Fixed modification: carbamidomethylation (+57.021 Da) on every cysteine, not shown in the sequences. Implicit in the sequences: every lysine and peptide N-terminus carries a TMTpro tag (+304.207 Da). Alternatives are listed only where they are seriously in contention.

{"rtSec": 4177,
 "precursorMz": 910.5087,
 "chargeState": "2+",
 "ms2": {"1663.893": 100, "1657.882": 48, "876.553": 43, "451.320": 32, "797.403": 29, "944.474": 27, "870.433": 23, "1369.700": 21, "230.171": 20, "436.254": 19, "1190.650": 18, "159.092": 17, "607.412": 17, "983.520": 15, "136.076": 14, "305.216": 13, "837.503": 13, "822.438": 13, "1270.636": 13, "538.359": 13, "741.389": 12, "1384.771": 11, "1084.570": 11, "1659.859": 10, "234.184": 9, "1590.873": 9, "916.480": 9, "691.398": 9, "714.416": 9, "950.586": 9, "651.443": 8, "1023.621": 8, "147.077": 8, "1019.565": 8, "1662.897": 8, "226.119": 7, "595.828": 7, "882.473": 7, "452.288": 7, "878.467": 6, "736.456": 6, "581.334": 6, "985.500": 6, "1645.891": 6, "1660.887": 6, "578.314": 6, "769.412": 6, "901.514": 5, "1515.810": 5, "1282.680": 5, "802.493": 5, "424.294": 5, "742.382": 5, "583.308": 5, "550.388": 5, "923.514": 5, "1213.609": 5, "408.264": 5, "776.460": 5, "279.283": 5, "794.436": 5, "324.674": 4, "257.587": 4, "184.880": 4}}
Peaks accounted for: 451.32 y1 +K, 550.39 y2 +V, 607.41 y3 +G, 736.46 y4 +E, 837.50 y5 +T, 950.59 y6 +L, 1384.77 y10, 436.25 b1 +M, 741.39 b4 +TGF, 870.43 b5 +E, 983.52 b6 +L, 1084.57 b7 +T, 1213.61 b8 +E, 1270.64 b9 +G, 1369.70 b10 +V, 408.26 a1, 901.51 parent-H2O(2+), 305.22 whole tag
Hits:
1. MTGFELTEGVK - 0.99
Mods: only the fixed ones; Chemical formula: C69[13C]14H136N14[15N]4O24S; Theoretical neutral mass: 1819.0047 Da; Explained intensity: 29%; Bond coverage: 8 of 10; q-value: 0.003; Protein match: Desmoglein-1 (DSG1, Q02413); Location: 651-661; Species: Homo sapiens; Measured neutral mass: 1819.003 Da; Order not shown by the fragments: T2-F4

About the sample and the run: organism=Mus musculus. The sample: extract: streptavidin-enriched biotinylated proteins; fraction: fraction 7. Digest: trypsin. Fragmentation | HCD.